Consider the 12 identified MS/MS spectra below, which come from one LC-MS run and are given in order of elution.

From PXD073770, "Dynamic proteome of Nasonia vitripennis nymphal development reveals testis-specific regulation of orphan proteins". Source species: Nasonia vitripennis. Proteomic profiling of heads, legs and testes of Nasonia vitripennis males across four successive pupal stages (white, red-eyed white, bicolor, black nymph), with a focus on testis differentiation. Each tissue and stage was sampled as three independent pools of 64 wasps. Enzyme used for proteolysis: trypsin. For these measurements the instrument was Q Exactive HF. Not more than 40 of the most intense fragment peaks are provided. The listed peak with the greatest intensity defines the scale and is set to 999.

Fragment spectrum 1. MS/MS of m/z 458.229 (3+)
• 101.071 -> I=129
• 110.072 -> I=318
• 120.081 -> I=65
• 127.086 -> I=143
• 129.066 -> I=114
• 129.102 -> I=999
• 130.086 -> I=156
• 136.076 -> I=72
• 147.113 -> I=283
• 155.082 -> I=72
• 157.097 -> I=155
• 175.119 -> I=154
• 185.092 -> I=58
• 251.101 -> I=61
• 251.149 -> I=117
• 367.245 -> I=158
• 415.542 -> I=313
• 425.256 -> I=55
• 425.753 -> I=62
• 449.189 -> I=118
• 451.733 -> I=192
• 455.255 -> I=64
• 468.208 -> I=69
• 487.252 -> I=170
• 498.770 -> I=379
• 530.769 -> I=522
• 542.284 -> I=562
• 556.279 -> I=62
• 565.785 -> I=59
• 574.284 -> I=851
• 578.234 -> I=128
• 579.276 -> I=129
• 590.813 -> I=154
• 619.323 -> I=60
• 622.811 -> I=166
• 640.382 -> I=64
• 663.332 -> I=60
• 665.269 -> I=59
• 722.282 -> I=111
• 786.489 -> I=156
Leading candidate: AGPSSAAQAGRPM(+15.99)R (90%)
Assignments: a2 101.071; b2 129.066; y1 175.119; y12+++ 415.542; y8++ 451.733; y9-CH4SO++ 455.255; y9++ 487.252; y10-CH4SO++ 498.770; y10++ 530.769; y11-CH4SO++ 542.284; y11++ 574.284; y12-CH4SO++ 590.813; y12++ 622.811

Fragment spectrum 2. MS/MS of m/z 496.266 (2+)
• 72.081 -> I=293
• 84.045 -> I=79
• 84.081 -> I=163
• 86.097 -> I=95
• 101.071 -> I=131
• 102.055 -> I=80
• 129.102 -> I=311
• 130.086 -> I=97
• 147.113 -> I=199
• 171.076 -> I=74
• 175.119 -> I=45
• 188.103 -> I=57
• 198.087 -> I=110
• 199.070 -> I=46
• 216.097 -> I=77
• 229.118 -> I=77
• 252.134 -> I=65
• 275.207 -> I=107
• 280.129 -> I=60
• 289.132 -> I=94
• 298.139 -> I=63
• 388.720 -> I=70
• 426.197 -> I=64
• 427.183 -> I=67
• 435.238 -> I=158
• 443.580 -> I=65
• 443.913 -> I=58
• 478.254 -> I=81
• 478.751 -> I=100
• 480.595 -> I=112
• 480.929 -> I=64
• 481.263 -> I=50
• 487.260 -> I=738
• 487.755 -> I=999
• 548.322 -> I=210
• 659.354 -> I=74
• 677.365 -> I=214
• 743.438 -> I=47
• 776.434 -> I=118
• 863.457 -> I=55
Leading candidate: QSVELC(+57.02)KK (99%)
Assignments: Imm-V 72.081; Imm-E-H2O 84.045; Imm-K-NH3 84.081; Imm-L/I 86.097; a1 101.071; Imm-E 102.055; y1-H2O 129.102; y1-NH3 130.086; y1 147.113; a2 188.103; b2-H2O 198.087; b2-NH3 199.070; b2 216.097; VE internal 229.118; y2 275.207; C(+57.02)K internal 289.132; b3-NH3 298.139; y6++ 388.720; b4-H2O 426.197; b4-NH3 427.183; y3 435.238; precursor-H2O++ 487.260; precursor-NH3++ 487.755; y4 548.322; y5-H2O 659.354; y5 677.365; y6 776.434; y7 863.457

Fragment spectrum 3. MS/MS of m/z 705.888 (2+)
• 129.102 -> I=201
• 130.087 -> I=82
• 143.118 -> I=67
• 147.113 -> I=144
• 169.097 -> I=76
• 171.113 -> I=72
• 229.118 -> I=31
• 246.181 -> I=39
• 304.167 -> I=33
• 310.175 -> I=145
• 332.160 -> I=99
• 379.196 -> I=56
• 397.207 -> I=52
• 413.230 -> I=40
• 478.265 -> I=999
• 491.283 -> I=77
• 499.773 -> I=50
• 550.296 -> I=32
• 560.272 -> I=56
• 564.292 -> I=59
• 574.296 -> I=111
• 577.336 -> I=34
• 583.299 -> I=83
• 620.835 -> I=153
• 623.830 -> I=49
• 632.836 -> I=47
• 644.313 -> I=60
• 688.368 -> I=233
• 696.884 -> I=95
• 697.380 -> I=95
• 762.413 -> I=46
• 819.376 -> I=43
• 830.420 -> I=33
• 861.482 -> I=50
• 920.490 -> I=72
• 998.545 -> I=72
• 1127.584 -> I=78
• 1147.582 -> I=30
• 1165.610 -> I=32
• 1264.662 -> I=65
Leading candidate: AVIEHVRDGSTVK (99%)
Assignments: y1-H2O 129.102; y1-NH3 130.087; a2 143.118; y1 147.113; b2 171.113; y2 246.181; y5 491.283; y9++ 499.773; b5 550.296; y10++ 564.292; b11-H2O++ 574.296; b11++ 583.299; y11++ 620.835; b12-H2O++ 623.830; b12++ 632.836; precursor-H2O++ 696.884; precursor-NH3++ 697.380; y7 762.413; y8 861.482; b8 920.490; y9 998.545; y10 1127.584; b11-H2O 1147.582; b11 1165.610; b12 1264.662

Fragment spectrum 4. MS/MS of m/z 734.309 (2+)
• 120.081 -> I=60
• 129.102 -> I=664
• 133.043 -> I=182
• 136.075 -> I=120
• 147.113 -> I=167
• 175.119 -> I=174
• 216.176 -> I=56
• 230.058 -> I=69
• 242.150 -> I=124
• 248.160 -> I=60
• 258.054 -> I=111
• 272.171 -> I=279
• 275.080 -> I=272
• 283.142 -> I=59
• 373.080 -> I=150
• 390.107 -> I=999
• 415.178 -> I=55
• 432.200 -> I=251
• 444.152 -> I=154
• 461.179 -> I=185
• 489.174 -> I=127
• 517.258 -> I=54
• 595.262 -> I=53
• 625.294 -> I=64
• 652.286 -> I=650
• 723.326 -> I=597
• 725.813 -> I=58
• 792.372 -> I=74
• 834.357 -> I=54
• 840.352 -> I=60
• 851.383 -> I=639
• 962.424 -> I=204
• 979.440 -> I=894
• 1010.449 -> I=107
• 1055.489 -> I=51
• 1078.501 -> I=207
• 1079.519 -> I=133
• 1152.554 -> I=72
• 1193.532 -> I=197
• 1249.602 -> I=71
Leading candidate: C(+57.02)NDVQQAGYC(+57.02)PR (99%)
Assignments: a1 133.043; Imm-Y 136.075; y1 175.119; b2-NH3 258.054; y2 272.171; b2 275.080; b3-NH3 373.080; b3 390.107; y3-NH3 415.178; y3 432.200; a4 461.179; b4 489.174; y4 595.262; y5 652.286; y6 723.326; y7-NH3 834.357; y7 851.383; y8 979.440; y9 1078.501; y10 1193.532

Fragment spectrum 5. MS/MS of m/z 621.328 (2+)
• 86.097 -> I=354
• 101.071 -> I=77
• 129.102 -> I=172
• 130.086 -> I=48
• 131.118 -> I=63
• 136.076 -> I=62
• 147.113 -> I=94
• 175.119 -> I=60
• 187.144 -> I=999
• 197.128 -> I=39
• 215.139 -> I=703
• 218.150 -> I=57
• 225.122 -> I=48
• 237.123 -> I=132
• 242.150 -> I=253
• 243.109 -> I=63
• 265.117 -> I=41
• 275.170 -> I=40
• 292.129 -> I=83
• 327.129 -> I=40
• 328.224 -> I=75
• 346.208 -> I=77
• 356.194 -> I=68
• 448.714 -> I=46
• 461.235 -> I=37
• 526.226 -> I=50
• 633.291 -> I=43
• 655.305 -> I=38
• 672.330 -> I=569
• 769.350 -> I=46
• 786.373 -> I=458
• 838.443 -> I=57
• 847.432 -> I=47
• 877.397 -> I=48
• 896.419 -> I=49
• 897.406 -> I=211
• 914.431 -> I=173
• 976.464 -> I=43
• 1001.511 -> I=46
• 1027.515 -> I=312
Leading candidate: TIIQNPNDAQK (99%)
Assignments: Imm-L/I 86.097; Imm-Q 101.071; y1-H2O 129.102; y1-NH3 130.086; y1 147.113; a2 187.144; b2-H2O 197.128; b2 215.139; IQ internal 242.150; QN internal 243.109; y2 275.170; PND internal 327.129; b3 328.224; y3 346.208; IQN internal 356.194; y8-H2O++ 448.714; y4 461.235; PNDAQ internal 526.226; y6-NH3 655.305; y6 672.330; y7-NH3 769.350; y7 786.373; y8-H2O 896.419; y8-NH3 897.406; y8 914.431; y9 1027.515

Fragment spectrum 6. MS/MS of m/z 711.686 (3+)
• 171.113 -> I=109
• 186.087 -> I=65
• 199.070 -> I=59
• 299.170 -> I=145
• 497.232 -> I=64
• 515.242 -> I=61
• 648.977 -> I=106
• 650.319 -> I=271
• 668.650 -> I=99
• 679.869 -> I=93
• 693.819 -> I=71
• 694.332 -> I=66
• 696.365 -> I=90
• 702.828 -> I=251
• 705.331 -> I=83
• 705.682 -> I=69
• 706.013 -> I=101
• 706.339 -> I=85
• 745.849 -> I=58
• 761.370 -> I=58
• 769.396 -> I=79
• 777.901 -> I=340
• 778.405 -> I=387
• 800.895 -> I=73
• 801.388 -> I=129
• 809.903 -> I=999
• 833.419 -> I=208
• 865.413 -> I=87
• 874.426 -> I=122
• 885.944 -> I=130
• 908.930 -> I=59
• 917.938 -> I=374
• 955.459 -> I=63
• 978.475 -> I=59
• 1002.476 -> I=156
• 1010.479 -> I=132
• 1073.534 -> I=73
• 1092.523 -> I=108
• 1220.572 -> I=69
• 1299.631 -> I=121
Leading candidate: LGQSEPTSLQHNM(+15.99)EVYRK (99%)
Assignments: b2 171.113; GQ internal 186.087; b3 299.170; b5-H2O 497.232; b5 515.242; precursor-H2O+++ 705.682; precursor-NH3+++ 706.013; y12++ 761.370; y13-CH4SO++ 777.901; y13-CH4SO++ 13C 778.405; y13-H2O++ 800.895; y13-NH3++ 801.388; y13++ 809.903; y14-H2O++ 865.413; y14++ 874.426; y15-CH4SO++ 885.944; y15-H2O++ 908.930; y15++ 917.938; y7 955.459; y17-CH4SO++ 978.475; y17++ 1010.479; y8 1092.523; y9 1220.572
Probable second peptide in the scan: KPQDNLHPEGDFERPQPK, 3+, precursor 711.35. Ions: b6 696.365; b7 833.419; y9 1073.534; y11 1299.631

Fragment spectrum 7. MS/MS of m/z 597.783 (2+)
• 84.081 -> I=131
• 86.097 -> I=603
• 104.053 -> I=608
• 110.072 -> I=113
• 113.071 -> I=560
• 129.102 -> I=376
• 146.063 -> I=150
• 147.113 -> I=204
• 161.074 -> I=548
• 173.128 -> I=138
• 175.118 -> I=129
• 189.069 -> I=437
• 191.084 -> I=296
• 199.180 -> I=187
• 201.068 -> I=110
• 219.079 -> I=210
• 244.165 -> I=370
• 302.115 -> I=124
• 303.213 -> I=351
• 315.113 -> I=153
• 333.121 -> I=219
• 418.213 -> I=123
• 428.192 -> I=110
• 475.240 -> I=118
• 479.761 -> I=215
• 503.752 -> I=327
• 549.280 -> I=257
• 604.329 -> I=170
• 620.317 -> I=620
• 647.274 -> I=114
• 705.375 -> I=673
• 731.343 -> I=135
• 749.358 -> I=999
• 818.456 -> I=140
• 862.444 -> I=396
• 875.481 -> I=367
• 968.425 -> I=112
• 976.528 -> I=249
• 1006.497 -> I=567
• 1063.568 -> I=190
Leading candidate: GMGSIEAMDRK (99%)
Assignments: Imm-K-NH3 84.081; Imm-L/I 86.097; Imm-M 104.053; y1-H2O 129.102; y1 147.113; a2 161.074; b2 189.069; y2 303.213; b4-H2O 315.113; b4 333.121; b5-H2O 428.192; y8++ 475.240; y9++ 503.752; y4 549.280; y5 620.317; y6-H2O 731.343; y6 749.358; y7 862.444; y9 1006.497
Probable second peptide in the scan: MSTGLTTSTAPK, 2+, precursor 597.81. Ions: b2 219.079; y2 244.165; y6 604.329; y7 705.375; y8 818.456; y9 875.481; y10 976.528

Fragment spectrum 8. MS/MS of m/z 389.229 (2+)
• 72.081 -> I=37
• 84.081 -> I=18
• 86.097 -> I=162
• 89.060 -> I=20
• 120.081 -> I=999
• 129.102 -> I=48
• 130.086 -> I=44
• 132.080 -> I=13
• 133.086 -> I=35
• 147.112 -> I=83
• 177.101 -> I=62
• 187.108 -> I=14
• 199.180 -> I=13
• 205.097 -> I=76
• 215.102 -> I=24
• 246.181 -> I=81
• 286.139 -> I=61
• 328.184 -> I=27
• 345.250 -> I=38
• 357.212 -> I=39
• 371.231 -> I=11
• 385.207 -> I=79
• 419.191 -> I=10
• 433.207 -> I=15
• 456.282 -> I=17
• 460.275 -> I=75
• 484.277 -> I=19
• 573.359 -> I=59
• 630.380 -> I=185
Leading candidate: FGIDVVK (99%)
Assignments: Imm-V 72.081; Imm-K-NH3 84.081; Imm-L/I 86.097; Imm-F 120.081; y1-H2O 129.102; y1-NH3 130.086; y1 147.112; a2 177.101; DV-CO internal 187.108; b2 205.097; DV internal 215.102; y2 246.181; GID internal 286.139; IDV internal 328.184; y3 345.250; GIDV internal 385.207; b4 433.207; y4 460.275; y5 573.359; y6 630.380

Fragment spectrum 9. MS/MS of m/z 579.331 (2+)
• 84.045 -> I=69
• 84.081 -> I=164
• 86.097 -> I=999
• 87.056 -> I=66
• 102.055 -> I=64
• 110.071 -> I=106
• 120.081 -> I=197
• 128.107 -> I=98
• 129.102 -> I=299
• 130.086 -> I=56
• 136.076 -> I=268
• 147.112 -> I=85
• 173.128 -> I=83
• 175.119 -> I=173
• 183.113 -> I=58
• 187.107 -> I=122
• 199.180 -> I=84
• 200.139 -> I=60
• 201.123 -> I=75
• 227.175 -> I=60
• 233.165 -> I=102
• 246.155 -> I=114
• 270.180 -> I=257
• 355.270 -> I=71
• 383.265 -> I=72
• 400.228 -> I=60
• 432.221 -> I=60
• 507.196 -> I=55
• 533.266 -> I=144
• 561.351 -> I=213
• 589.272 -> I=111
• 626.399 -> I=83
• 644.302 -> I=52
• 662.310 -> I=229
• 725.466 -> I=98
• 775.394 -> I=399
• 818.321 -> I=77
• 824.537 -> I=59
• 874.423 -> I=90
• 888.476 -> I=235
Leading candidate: VGIILETGEAR (99%)
Assignments: Imm-E-H2O 84.045; Imm-L/I 86.097; Imm-E 102.055; a2 129.102; y1 175.119; II-CO internal 199.180; II internal 227.175; y2 246.155; b3 270.180; a4 355.270; b4 383.265; y4 432.221; y5 533.266; y6-H2O 644.302; y6 662.310; y7 775.394; y8 888.476

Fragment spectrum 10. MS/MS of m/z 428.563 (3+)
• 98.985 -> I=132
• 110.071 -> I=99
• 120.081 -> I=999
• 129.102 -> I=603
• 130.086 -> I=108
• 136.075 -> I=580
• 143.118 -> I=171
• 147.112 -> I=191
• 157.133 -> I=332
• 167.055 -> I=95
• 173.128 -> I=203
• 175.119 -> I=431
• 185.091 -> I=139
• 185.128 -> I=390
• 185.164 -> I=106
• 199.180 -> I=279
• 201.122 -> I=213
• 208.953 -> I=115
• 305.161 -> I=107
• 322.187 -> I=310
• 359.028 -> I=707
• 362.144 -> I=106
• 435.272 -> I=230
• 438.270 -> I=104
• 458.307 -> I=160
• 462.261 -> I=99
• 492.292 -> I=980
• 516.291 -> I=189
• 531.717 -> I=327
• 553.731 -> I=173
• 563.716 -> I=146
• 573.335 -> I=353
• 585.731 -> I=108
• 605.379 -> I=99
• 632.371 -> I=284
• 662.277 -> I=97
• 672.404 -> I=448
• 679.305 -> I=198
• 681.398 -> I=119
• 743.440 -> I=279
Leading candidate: DGKYTNIGLFR (99%)
Assignments: Imm-F 120.081; Imm-Y 136.075; y1 175.119; y2-NH3 305.161; y2 322.187; y3 435.272; y4 492.292; y5 605.379; b6-NH3 662.277; b6 679.305
Probable second peptide in the scan: LAVDAVLR, 2+, precursor 428.77. Ions: b2 185.128; y4 458.307; y5 573.335; y6 672.404; y7 743.440

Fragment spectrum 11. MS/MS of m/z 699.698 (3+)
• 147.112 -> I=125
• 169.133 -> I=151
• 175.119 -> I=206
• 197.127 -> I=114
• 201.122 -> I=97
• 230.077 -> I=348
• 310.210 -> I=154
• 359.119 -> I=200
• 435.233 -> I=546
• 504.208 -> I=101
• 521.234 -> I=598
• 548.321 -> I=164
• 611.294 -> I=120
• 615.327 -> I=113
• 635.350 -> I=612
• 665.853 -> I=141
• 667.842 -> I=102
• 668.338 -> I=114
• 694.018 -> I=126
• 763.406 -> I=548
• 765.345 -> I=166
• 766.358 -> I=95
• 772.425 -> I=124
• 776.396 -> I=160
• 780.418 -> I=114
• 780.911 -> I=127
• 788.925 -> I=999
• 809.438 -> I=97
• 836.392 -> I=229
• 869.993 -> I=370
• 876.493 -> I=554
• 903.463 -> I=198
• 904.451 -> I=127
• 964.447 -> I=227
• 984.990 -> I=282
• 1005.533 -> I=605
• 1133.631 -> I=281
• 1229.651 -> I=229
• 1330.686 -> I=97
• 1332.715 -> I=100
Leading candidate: KYNDPFAQKELQSLPYR (99%)
Assignments: y1 175.119; SL internal 201.122; ND internal 230.077; y3 435.233; b4-NH3 504.208; b4 521.234; y4 548.321; b10++ 611.294; y5 635.350; b11++ 667.842; b11++ 13C 668.338; precursor-NH3+++ 694.018; y6 763.406; b6 765.345; y13-NH3++ 780.418; y13++ 788.925; b7 836.392; y7 876.493; y15++ 903.463; b8 964.447; y16++ 984.990; y8 1005.533; y9 1133.631; y11 1332.715

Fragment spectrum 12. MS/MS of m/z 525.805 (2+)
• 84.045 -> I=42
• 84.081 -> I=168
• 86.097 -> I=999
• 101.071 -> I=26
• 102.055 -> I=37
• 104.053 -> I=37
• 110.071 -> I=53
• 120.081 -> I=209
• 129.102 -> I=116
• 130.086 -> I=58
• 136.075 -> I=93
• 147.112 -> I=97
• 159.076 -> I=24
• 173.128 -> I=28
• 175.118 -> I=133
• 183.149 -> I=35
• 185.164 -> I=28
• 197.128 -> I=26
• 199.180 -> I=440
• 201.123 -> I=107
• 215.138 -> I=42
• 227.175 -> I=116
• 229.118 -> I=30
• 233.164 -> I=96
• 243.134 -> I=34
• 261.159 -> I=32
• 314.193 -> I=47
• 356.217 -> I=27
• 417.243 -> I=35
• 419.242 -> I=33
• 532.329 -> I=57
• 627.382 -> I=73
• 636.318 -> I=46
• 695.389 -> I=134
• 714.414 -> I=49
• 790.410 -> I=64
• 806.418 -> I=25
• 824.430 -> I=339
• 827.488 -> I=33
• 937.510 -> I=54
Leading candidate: IIEYLLMR (99%)
Assignments: Imm-E-H2O 84.045; Imm-L/I 86.097; Imm-E 102.055; Imm-M 104.053; Imm-Y 136.075; y1 175.118; a2 199.180; IE-CO internal 215.138; b2 227.175; IE internal 243.134; b3 356.217; y3 419.242; y4 532.329; y5 695.389; y6-H2O 806.418; y6 824.430; y7 937.510
Probable second peptide in the scan: KFNM(+15.99)VIISPILER, 3+, precursor 525.97. Ions: y3 417.243; y5 627.382; b5 636.318; y6 714.414